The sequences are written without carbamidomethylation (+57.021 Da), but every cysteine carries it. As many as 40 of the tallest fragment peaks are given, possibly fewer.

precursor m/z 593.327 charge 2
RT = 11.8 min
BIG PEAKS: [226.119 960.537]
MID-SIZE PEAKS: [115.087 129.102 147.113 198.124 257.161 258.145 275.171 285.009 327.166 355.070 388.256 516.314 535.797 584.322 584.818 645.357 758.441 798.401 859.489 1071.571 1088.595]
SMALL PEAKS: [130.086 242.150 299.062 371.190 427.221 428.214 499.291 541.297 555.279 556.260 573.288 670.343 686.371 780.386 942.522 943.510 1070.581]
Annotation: y1-H2O (129.102) | y1-NH3 (130.086) | y1 (147.113) | a2 (198.124) | b2 (226.119) | int QL (242.150) | y2-H2O (257.161) | y2-NH3 (258.145) | y2 (275.171) | b3 (327.166) | int LEQ (371.190) | y3 (388.256) | b4 (428.214) | y4-NH3 (499.291) | y4 (516.314) | y9-H2O^2 (535.797) | b5 (541.297) | prec-H2O^2 (584.322) | prec-NH3^2 (584.818) | y5 (645.357) | b6 (670.343) | y6 (758.441) | b7-H2O (780.386) | b7 (798.401) | y7 (859.489) | y8-H2O (942.522) | y8-NH3 (943.510) | y8 (960.537) | y9-H2O (1070.581) | y9-NH3 (1071.571) | y9 (1088.595)
Best match: PQTTLEQLQK [99%]
Modified residues: none; Theoretical neutral mass: 1184.6401 Da; Intensity explained: 84%; Cleavages seen: 9 of 9; From protein: 3-ketoacyl-CoA thiolase, mitochondrial (Acaa2, Q8BWT1); Protein positions: 225-234; Precursor neutral mass: 1184.639 Da

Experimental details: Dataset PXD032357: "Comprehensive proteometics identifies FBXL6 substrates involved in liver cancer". The sample was sourced from Mus musculus. The study asks how FBXL6 overexpression in hepatocytes drives hepatocellular carcinoma by profiling ubiquitinated proteins. Liver tissues were compared: normal liver, tumour-adjacent tissue and HCC tumours from Fbxl6 LSL;Alb-Cre and Alb-Cre mice, with two replicates per tissue group. Sample conditions: material: liver tissue; health: normal tissue. The protease used was trypsin. MS/MS on Orbitrap Fusion, fragmentation by HCD.